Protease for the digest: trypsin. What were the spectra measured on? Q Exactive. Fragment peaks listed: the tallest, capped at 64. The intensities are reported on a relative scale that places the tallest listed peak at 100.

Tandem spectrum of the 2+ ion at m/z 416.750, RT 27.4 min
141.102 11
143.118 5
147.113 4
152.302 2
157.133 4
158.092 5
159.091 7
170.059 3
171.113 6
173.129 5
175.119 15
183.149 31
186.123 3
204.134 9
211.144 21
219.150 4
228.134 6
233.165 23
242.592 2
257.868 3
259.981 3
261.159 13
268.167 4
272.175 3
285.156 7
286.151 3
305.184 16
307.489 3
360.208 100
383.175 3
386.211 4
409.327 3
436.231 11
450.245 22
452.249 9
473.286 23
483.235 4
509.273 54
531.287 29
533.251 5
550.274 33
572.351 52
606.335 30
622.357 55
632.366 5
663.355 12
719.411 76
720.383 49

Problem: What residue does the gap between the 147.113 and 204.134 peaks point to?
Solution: Difference 57.021, in line with glycine (G) (residue mass 57.021).

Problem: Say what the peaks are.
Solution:
mz,ion
147.113,y1
204.134,y2
305.184,y3
452.249,y4
509.273,y5
622.357,y6
719.411,y7
360.208,y7++
211.144,b2
186.123,y2-H2O
183.149,a2
268.167,int. PLG

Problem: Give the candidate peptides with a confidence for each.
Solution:
  IPLGFTGK 99%
Probably co-isolated: IGINGFGR [z=2] - b2 171.113, y1 175.119, y4 436.231, y5 550.274, y6 663.355, y7 720.383